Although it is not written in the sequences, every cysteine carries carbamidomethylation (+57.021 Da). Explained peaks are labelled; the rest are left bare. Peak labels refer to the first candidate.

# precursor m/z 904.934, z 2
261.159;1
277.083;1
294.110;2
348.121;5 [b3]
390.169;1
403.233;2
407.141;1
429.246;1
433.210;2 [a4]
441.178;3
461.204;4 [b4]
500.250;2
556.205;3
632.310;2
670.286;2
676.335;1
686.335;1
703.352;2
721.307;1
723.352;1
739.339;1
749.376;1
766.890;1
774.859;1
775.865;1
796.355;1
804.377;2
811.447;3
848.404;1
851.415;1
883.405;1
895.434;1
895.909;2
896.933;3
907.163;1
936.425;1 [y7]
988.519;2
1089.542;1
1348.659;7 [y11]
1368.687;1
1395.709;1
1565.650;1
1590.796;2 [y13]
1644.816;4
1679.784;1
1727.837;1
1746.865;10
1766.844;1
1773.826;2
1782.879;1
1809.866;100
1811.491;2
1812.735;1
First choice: AM(+15.99)EIPTTIQCDLCLK 0.90
Modified residues: oxidation on M2 | Elemental formula: C75H129N19O26S3 | Calculated monoisotopic mass: 1807.8518 Da | Bond coverage: 4 of 14 | From protein: ATPase MORC2A (Morc2a, Q69ZX6) | Protein positions: 490-504 | Stretches of unproven order: A1-M2, P5-I8, Q9-K15

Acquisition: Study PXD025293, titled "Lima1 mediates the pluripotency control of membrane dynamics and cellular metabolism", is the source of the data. The sample is from Mus musculus. The sample: treatment: proximity-dependent biotinylation of Lima1 interactors; extract: anti-biotin antibody enrichment of biotinylated peptides. Proteolysis was carried out with trypsin. The mass spectrometer used for acquisition was timsTOF Pro. Charge deconvolution was applied to those fragments whose charge was readable.